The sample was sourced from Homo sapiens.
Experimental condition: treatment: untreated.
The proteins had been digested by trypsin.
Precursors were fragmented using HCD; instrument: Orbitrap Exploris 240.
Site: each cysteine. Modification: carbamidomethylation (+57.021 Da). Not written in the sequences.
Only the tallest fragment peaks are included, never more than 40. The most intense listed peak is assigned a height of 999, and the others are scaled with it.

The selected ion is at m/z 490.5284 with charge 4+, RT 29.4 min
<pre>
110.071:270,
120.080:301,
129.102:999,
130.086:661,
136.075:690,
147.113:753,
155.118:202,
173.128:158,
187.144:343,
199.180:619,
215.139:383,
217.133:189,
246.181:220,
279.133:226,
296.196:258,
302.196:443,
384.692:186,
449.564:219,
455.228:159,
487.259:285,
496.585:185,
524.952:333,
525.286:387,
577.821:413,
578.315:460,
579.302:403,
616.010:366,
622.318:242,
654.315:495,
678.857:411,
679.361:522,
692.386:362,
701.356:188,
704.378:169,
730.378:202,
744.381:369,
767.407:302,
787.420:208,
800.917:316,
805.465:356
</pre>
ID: IIIRGHDEREHPFLVK
Estimated confidence: 90%
Modified residues: none
Formula: C89H143N27O23
Monoisotopic mass: 1958.0850 Da
Precursor error: -0.3 ppm
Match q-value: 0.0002
Source protein: DNA-dependent protein kinase catalytic subunit (PRKDC, P78527)
Protein positions: 3738-3753
Residues whose order the peaks leave open: I3-D7, E8-H11, P12-F13
Fragment matches:
110.071,Imm-H
120.080,Imm-F
129.102,y1-H2O
130.086,y1-NH3
147.113,y1
199.180,a2
246.181,y2
302.196,y5^2+
577.821,y9^2+
578.315,y14^3+
616.010,y15^3+
678.857,b11^2+
679.361,b11^2+ isotope
800.917,b13^2+
805.465,b7